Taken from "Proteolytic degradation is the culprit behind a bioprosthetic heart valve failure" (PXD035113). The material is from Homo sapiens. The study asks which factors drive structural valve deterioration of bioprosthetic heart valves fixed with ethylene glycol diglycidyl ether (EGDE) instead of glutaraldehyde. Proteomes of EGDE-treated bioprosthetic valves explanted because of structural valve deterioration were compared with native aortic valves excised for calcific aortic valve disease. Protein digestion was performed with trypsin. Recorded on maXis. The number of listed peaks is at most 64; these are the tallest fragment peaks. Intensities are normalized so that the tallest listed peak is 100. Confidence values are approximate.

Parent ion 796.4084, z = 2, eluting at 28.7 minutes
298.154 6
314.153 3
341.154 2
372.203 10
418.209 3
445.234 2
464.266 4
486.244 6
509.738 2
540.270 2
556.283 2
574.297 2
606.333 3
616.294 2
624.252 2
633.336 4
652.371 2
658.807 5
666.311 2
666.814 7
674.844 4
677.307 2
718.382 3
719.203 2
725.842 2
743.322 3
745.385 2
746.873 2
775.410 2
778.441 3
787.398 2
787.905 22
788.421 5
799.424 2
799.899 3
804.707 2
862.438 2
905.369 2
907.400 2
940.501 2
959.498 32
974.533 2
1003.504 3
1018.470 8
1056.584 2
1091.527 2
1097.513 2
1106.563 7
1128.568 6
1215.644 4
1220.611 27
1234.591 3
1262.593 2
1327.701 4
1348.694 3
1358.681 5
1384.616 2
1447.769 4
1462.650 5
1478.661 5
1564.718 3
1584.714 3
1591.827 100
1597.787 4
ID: [Carbamidomethyl]-WKNFPSPVDAAFR
ID confidence: probable
Mods: carbamidomethylation on the N-terminus | Calculated mass: 1590.7943 Da | Explained intensity: 34% | Bond coverage: 7 of 12 | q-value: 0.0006 | From protein: Hemopexin (HPX, P02790) | Position in protein: 90-102 | Taxon: Homo sapiens | Observed mass: 1590.802 Da | Residues whose order the peaks leave open: P7-D9, A10-R13
Peaks accounted for:
298.154 6 ?
314.153 3 ?
341.154 2 ?
372.203 10 b2
418.209 3 ?
445.234 2 ?
464.266 4 y4
486.244 6 b3
509.738 2 ?
540.270 2 ?
556.283 2 ?
574.297 2 ?
606.333 3 ?
616.294 2 b4-NH3
624.252 2 ?
633.336 4 ?
652.371 2 ?
658.807 5 ?
666.311 2 ?
666.814 7 ?
674.844 4 y12++
677.307 2 ?
718.382 3 ?
719.203 2 ?
725.842 2 ?
743.322 3 ?
745.385 2 ?
746.873 2 ?
775.410 2 y7
778.441 3 ?
787.398 2 parent-H2O++
787.905 22 parent-NH3++
788.421 5 ?
799.424 2 ?
799.899 3 ?
804.707 2 ?
862.438 2 y8
905.369 2 ?
907.400 2 ?
940.501 2 ?
959.498 32 y9
974.533 2 ?
1003.504 3 ?
1018.470 8 ?
1056.584 2 ?
1091.527 2 ?
1097.513 2 ?
1106.563 7 y10
1128.568 6 b9
1215.644 4 ?
1220.611 27 y11
1234.591 3 ?
1262.593 2 ?
1327.701 4 ?
1348.694 3 y12
1358.681 5 ?
1384.616 2 ?
1447.769 4 ?
1462.650 5 ?
1478.661 5 ?
1564.718 3 ?
1584.714 3 ?
1591.827 100 ?
1597.787 4 ?